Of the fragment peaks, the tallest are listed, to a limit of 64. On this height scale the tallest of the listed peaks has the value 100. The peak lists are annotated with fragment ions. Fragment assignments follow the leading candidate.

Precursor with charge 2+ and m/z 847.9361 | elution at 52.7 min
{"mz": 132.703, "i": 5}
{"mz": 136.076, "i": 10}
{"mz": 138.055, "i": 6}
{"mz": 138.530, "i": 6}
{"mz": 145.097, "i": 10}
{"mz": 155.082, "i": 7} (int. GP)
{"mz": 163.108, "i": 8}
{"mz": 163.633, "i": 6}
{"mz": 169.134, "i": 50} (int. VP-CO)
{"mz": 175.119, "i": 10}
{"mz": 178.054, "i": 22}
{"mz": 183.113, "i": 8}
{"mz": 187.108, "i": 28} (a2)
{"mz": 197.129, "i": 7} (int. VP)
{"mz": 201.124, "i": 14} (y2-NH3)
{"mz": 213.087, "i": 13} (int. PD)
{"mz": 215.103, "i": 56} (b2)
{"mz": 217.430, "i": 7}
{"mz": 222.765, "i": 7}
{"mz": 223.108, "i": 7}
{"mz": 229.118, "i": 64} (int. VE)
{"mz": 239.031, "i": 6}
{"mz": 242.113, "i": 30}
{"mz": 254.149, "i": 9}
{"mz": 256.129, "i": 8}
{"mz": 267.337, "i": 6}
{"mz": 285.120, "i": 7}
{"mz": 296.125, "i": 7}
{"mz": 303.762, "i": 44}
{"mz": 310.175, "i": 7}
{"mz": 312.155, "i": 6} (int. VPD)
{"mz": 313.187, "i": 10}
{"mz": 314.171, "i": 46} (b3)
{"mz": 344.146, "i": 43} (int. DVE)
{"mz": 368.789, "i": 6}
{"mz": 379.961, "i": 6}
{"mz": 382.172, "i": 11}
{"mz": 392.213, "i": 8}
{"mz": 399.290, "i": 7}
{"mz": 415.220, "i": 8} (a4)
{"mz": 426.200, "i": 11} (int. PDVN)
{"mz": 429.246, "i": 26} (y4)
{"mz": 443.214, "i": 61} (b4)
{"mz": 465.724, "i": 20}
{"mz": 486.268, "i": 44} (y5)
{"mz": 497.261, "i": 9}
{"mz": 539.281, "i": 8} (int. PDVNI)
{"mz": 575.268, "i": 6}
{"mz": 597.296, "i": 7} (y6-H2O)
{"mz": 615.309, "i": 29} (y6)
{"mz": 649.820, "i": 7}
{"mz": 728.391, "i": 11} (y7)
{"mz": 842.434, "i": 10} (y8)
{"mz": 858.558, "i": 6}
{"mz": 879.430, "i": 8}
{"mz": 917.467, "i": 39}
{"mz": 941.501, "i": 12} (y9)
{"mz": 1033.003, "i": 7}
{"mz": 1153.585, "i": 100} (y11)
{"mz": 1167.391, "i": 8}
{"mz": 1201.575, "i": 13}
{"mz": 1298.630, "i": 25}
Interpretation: VDVEVPDVNIEGPNAK [0.99]
Chemical formula: C73H119N19O27
Precursor error: +3.2 ppm
Matched intensity: 61%
Protein: AHNAK nucleoprotein (AHNAK, A0A3Q2HJF2)
Protein positions: 1418-1433
Observed mass: 1693.858 Da
Order not fixed by the main ion series: V1-D2, P6-D7, P13-K16

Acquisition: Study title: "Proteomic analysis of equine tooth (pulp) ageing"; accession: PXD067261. Biological source: Equus caballus. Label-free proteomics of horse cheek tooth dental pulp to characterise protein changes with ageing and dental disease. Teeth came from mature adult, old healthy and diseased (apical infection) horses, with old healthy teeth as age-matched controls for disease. Sample details: material: dental pulp of cheek tooth; extract: guanidine hydrochloride extract. Proteins were proteolysed with trypsin. Source instrument: Q Exactive HF.